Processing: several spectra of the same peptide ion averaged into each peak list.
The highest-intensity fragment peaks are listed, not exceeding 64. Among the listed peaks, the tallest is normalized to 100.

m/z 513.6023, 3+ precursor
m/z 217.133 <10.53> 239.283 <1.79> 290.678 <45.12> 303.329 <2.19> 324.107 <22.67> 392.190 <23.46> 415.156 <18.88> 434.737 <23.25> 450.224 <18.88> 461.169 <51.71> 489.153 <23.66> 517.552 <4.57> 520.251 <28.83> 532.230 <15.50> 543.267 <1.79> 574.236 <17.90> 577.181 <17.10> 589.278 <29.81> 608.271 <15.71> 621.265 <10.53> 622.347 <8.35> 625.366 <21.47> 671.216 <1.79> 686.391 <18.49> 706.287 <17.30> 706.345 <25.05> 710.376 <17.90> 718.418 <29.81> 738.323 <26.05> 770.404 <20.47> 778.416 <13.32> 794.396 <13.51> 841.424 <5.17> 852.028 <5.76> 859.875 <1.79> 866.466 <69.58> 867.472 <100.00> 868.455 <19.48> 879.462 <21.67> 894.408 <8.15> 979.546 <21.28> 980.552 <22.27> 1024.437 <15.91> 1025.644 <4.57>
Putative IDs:
- VMDDVLPFFQSLK (confidence 90%)
PTMs: none
Monoisotopic mass: 1537.7851 Da
Cleavages seen: 4 of 12
Assignments: b4 461.169 | y5 622.347 | y7 866.466 | y8 979.546 | y8 13C 980.552

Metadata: In terms of species, the sample is from Zea mays. Ion dissociation was performed by CID.